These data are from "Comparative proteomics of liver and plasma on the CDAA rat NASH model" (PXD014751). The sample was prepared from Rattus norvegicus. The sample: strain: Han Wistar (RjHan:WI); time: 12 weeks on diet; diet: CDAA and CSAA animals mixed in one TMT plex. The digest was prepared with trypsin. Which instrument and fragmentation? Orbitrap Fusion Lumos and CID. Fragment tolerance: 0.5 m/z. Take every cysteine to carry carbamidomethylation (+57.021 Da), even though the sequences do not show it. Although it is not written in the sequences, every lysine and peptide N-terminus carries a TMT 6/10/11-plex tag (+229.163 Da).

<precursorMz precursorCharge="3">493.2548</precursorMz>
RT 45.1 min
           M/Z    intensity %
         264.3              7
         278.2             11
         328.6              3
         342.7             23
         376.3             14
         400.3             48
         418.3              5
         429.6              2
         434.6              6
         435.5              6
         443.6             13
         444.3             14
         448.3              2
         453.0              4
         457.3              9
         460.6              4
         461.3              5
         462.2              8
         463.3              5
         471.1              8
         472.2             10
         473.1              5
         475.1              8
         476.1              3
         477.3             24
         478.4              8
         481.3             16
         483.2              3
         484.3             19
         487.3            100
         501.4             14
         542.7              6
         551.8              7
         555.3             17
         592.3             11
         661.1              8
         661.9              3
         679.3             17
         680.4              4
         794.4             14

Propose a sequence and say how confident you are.
1. STHEDSDTK (0.99)

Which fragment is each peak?
376.3,y1
477.3,y2
592.3,y3
679.3,y4
794.4,y5
462.2,y6 2+
418.3,b2
555.3,b3
278.2,b3 2+
342.7,b4 2+
400.3,b5 2+
443.6,b6 2+
501.4,b7 2+
551.8,b8 2+
542.7,b8-H2O 2+
487.3,precursor-H2O 3+
478.4,y2 isotope
680.4,y4 isotope

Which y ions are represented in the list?
y1, y2, y3, y4, y5 and y6.

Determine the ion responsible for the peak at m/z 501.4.
m/z 501.4, ion b7 2+, the first 7 residues (STHEDSD), charge 2+.